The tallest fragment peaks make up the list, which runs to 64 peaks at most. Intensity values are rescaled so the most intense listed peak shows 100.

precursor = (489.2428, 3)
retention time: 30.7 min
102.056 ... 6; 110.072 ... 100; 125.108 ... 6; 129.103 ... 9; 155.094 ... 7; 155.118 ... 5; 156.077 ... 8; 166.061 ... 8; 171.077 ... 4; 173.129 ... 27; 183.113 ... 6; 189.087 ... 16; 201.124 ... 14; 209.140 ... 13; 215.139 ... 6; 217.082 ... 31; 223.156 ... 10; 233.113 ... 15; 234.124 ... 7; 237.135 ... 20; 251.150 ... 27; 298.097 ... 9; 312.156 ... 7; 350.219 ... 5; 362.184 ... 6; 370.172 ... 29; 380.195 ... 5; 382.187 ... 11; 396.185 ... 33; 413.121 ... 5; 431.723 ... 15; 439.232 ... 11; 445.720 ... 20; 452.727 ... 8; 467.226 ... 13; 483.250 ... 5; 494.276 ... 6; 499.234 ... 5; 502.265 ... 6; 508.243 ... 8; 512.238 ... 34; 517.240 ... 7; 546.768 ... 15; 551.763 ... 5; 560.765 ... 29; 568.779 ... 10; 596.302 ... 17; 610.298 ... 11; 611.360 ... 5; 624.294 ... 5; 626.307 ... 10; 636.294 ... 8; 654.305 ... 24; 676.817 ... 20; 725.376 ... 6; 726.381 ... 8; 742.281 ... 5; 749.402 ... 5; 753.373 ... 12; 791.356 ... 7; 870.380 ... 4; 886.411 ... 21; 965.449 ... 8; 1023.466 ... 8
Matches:
* LSELHC[Carbamidomethyl]DKLHVD (near certain, 99%)
Formula: C62H100N18O21S; Error: +2.4 ppm; Measured neutral mass: 1464.707 Da; Termini: one end was not made by the enzyme
Interpreted peaks:
110.072	imm. H
512.238	y8++
370.172	y3
173.129	a2
886.411	y7
676.817	y11++
233.113	y2
201.124	b2
467.226	SELH internal
568.779	y9++
1023.466	y8
965.449	b8-H2O
726.381	y6
312.156	b3-H2O
517.240	C[Carbamidomethyl]DKL internal
183.113	b2-H2O
102.056	imm. E
362.184	ELH-H2O internal
494.276	DKLH internal
624.294	y10-H2O++
380.195	ELH internal
413.121	HC[Carbamidomethyl]D internal
350.219	LHV internal

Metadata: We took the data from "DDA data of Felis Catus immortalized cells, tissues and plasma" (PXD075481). Species of origin: Felis catus. Sample conditions: material: brain tissue; health: healthy. Proteolysis: trypsin. The fragmentation method was HCD, and the measurements were made on Q Exactive HF.